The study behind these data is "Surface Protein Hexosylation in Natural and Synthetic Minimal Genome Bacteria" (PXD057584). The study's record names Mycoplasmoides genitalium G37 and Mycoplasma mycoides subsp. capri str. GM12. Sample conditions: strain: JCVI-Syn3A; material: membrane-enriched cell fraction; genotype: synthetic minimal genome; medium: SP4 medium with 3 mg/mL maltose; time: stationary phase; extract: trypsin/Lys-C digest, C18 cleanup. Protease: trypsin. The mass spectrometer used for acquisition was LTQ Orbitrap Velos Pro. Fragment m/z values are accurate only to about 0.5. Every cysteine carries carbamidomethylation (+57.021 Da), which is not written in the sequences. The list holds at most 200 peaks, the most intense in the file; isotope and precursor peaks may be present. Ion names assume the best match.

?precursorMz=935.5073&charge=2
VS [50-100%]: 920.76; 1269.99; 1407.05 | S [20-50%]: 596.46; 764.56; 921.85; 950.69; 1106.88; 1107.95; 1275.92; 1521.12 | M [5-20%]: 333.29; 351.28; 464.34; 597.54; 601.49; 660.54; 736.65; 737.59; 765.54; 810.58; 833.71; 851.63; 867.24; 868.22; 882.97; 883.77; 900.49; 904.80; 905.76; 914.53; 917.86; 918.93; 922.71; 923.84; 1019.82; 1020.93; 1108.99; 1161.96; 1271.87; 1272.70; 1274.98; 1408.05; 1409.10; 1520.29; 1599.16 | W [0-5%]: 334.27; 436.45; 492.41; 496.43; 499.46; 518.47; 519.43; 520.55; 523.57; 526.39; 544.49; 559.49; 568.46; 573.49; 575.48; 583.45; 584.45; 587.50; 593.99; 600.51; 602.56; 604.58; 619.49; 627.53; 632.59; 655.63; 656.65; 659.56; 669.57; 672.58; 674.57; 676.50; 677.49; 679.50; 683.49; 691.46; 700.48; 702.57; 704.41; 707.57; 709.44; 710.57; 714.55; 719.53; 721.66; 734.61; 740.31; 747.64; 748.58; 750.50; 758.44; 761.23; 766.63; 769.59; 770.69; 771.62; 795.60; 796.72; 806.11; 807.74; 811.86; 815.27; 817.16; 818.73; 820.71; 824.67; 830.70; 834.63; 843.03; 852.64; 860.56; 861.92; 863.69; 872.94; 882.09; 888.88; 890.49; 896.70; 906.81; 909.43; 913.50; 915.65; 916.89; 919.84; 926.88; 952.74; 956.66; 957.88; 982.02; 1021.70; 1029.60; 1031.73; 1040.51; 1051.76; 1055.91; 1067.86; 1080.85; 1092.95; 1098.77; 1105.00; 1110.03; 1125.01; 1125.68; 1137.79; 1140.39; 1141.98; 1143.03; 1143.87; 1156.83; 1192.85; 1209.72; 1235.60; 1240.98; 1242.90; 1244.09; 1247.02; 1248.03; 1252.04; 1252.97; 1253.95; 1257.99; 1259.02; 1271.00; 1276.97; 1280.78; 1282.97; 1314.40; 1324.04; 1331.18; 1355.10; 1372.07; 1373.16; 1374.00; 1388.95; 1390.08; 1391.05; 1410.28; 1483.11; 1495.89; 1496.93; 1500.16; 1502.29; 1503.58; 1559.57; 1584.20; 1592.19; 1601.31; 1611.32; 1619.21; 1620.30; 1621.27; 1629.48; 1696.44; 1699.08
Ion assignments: y_9 920.76; y_13 1407.05; y_12 1269.99; y_11 1106.88; y_9 13C 921.85; b_8 950.69; y_6 596.46; y_11 13C 1107.95; b_6 764.56; y_16(2+) 867.24; y_10 1019.82; y_13 13C 1408.05; b_11 1274.98; b_6 13C 765.54; b_5 601.49; b_4 464.34; y_6 13C 597.54; b_7 851.63; a_6 736.65; y_10 13C 1020.93; b_7-H2O 833.71; b_15 1599.16; b_3-H2O 333.29; b_7 13C 852.64; a_5 573.49; y_15 1619.21; y_12 13C 1271.00; y_15 13C 1620.30; b_6-NH3 747.64; y_5 499.46; b_5-NH3 584.45; b_5 13C 602.56; a_4 436.45; b_6-NH3 13C 748.58
Shortlist: {"HNVIHYSVPNIPGAVPR": "99%"}
PTMs: none
Formula: C85H132N26O22
Calculated mass: 1869.0009 Da
Error: -0.5 ppm
Share of listed intensity explained: 53%
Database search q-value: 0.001
Protein match: Alanine dehydrogenase (ald, A0AAE2JTL9)
Protein positions: 291-307